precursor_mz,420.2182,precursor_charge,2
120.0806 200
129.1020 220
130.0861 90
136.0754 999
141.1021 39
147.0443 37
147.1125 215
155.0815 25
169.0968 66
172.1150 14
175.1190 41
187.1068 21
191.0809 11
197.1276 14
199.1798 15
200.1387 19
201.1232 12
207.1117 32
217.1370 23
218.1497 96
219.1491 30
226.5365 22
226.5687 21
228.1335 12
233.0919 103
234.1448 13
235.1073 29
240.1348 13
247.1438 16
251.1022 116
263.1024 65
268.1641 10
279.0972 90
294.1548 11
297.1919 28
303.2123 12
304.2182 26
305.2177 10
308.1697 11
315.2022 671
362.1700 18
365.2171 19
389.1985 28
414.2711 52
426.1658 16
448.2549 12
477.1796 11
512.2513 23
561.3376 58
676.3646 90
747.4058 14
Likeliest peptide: YDFVPAK (prob. 99%)
PTMs: none
Molecular formula: C41H58N8O11
Calculated monoisotopic mass: 838.4225 Da
Mass error: -0.8 ppm
Share of listed intensity explained: 85%
Bonds covered: 6 of 6
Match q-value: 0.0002
Taxon: Fervidobacterium pennivorans
Observed mass: 838.422 Da
Stretches of unproven order: none
Peak annotations:
120.0806 200 imm F
129.1020 220 y_1-H2O
130.0861 90 y_1-NH3
136.0754 999 imm Y
141.1021 39 internal PA-CO
147.0443 37 n/a
147.1125 215 y_1
155.0815 25 n/a
169.0968 66 internal PA
172.1150 14 n/a
175.1190 41 n/a
187.1068 21 n/a
191.0809 11 n/a
197.1276 14 internal VP
199.1798 15 n/a
200.1387 19 y_2-H2O
201.1232 12 y_2-NH3
207.1117 32 n/a
217.1370 23 n/a
218.1497 96 y_2
219.1491 30 internal FV-CO
226.5365 22 n/a
226.5687 21 n/a
228.1335 12 n/a
233.0919 103 n/a
234.1448 13 n/a
235.1073 29 internal DF-CO
240.1348 13 n/a
247.1438 16 internal FV
251.1022 116 a_2
263.1024 65 internal DF
268.1641 10 internal VPA
279.0972 90 b_2
294.1548 11 n/a
297.1919 28 y_3-H2O
303.2123 12 n/a
304.2182 26 n/a
305.2177 10 n/a
308.1697 11 n/a
315.2022 671 y_3
362.1700 18 internal DFV
365.2171 19 n/a
389.1985 28 n/a
414.2711 52 y_4
426.1658 16 b_3
448.2549 12 n/a
477.1796 11 n/a
512.2513 23 n/a
561.3376 58 y_5
676.3646 90 y_6
747.4058 14 n/a

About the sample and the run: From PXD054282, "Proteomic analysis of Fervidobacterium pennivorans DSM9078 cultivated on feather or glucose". Material from Fervidobacterium pennivorans DSM 9078 was analysed. Recorded for this sample: strain: DSM 9078; genome: CP003260. Proteins were digested with trypsin. Acquisition was done on Orbitrap Exploris 480.